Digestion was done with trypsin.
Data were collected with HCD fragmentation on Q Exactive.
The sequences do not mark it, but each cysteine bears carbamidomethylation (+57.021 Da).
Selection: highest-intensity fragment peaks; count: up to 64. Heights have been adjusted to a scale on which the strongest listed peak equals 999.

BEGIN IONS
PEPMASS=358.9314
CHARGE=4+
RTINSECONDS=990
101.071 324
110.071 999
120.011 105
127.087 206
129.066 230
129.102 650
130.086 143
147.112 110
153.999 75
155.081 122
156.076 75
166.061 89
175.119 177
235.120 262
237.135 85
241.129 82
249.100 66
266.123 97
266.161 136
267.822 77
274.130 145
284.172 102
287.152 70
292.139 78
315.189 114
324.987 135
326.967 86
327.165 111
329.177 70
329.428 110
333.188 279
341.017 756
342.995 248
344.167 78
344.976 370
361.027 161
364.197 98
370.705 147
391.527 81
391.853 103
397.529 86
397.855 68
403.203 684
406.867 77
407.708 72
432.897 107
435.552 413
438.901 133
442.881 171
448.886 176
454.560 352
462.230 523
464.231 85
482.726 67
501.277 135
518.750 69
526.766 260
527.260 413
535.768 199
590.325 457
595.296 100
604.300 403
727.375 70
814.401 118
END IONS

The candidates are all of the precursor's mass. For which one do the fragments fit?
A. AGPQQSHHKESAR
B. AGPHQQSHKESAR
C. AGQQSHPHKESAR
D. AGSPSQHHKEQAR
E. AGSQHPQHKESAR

The peptide is AGPHQQSHKESAR (B). b and y ions matched to peaks: 11 for A, 13 for B, 9 for C, 4 for D and 9 for E.

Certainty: very strong
Annotated peaks: 175.119 (y1) | 333.188 (y3) | 462.230 (y4) | 590.325 (y5) | 727.375 (y6) | 364.197 (y6++) | 407.708 (y7++) | 535.768 (y9++) | 604.300 (y10++) | 403.203 (y10+++) | 435.552 (y11+++) | 454.560 (y12+++) | 129.066 (b2) | 287.152 (y5-NH3++) | 526.766 (y9-H2O++) | 527.260 (y9-NH3++) | 595.296 (y10-H2O++) | 101.071 (a2) | 127.087 (internal GP-CO) | 155.081 (internal GP) | 235.120 (internal PH) | 266.123 (internal HQ) | 266.161 (internal HK) | 292.139 (internal GPH) | 110.071 (H immonium)